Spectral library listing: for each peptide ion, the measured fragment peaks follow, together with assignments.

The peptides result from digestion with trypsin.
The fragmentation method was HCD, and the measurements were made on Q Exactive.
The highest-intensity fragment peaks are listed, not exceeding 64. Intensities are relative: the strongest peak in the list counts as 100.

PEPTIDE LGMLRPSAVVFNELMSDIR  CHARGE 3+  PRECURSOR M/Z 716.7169
158.0921 ... 3 "y_1-NH3"
169.1333 ... 4
171.1125 ... 3 "b_2"
175.1187 ... 19 "y_1"
187.1438 ... 3
197.1281 ... 3
201.1230 ... 3
215.1387 ... 4
216.0977 ... 4 "int(NE-CO)"
217.0967 ... 3
219.1489 ... 6 "int(VF-CO)"
226.0819 ... 6 "int(NE-H2O)"
244.0925 ... 12 "int(NE)"
245.0917 ... 4
247.1437 ... 3 "int(VF)"
262.1181 ... 15 "int(FN)"
271.1759 ... 6 "y_2-NH3"
288.2025 ... 100 "y_2"
302.1523 ... 3 "b_3"
355.1972 ... 3 "int(PSAV)"
357.1758 ... 4 "int(NEL)"
361.1860 ... 3 "int(VFN)"
374.1341 ... 6
391.1605 ... 9 "int(FNE)"
403.2291 ... 6 "y_3"
413.7333 ... 5 "b_8²⁺"
449.2701 ... 10
459.2237 ... 6
463.2674 ... 11 "b_9²⁺"
490.2614 ... 23 "y_4"
512.8020 ... 6 "b_10²⁺"
571.3378 ... 9 "b_5"
585.3710 ... 10
621.3016 ... 48 "y_5"
707.8784 ... 7 "b_13²⁺"
713.3763 ... 3
734.3852 ... 39 "y_6"
763.3711 ... 5
780.4006 ... 3 "y_14-H2O²⁺"
798.4642 ... 7 "a_8"
805.4557 ... 5
806.4586 ... 6
812.4435 ... 5
826.4591 ... 24 "b_8"
828.4539 ... 6
845.4177 ... 5 "y_7-H2O"
863.4275 ... 19 "y_7"
897.5320 ... 21 "a_9"
911.5140 ... 3
925.5273 ... 57 "b_9"
935.5092 ... 3
936.4481 ... 4
960.4437 ... 6 "y_8-NH3"
977.4709 ... 28 "y_8"
988.4386 ... 3
996.6006 ... 20 "a_10"
1018.5281 ... 3
1024.5957 ... 51 "b_10"
1107.5137 ... 9 "y_9-NH3"
1124.5388 ... 21 "y_9"
1143.6683 ... 7 "a_11"
1171.6643 ... 10 "b_11"
1223.6064 ... 4 "y_10"
1414.7545 ... 3 "b_13"
ID confidence: very high, 99%

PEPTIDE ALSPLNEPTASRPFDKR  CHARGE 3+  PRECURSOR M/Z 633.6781
136.0756 ... 5
138.0549 ... 8
155.0814 ... 4
157.0971 ... 7 "int(SP-CO)"
157.1335 ... 34 "a_2"
172.0716 ... 3
175.1189 ... 25 "y_1"
183.1492 ... 16 "int(PL-CO)"
185.0921 ... 8 "int(SP)"
185.1284 ... 27 "b_2"
186.0874 ... 4
186.1238 ... 16
201.1232 ... 3 "int(LS)"
202.0532 ... 3
211.1440 ... 8 "int(PL)"
219.0798 ... 5
262.0855 ... 3
272.1602 ... 8 "b_3"
280.1654 ... 9 "int(LSP-H2O)"
286.1871 ... 2 "y_2-NH3"
298.1756 ... 3 "int(LSP)"
303.1781 ... 6
303.2137 ... 100 "y_2"
325.1868 ... 6 "int(PLN)"
420.2094 ... 3
439.7037 ... 14
454.2295 ... 4 "int(PLNE)"
530.2565 ... 3
543.2905 ... 13 "y_14³⁺"
543.6244 ... 16 "y_14³⁺ M+1"
566.2988 ... 3
566.6302 ... 3
572.3005 ... 2 "y_15³⁺"
572.6356 ... 3 "y_15³⁺ M+1"
579.3069 ... 3
587.8201 ... 20 "y_10²⁺"
601.2946 ... 3
652.3411 ... 8 "y_11²⁺"
662.3643 ... 3 "y_5"
663.3240 ... 4
700.8512 ... 4 "y_12-NH3²⁺"
709.3622 ... 32 "y_12²⁺"
721.3693 ... 3
724.3217 ... 3
765.9043 ... 15 "y_13²⁺"
766.4057 ... 16 "y_13²⁺ M+1"
781.3464 ... 8
783.3649 ... 3
806.4166 ... 3
814.4308 ... 25 "y_14²⁺"
814.9321 ... 29 "y_14²⁺ M+1"
834.4555 ... 3
849.4418 ... 3 "y_15-NH3²⁺"
857.9470 ... 18 "y_15²⁺"
872.4253 ... 12
878.3996 ... 35
1001.4575 ... 2
1063.5182 ... 4
1115.5107 ... 12
1157.6085 ... 3 "y_10-NH3"
1228.5955 ... 5
1325.6497 ... 13
1412.6797 ... 8
1413.6840 ... 8
ID confidence: very high, 99%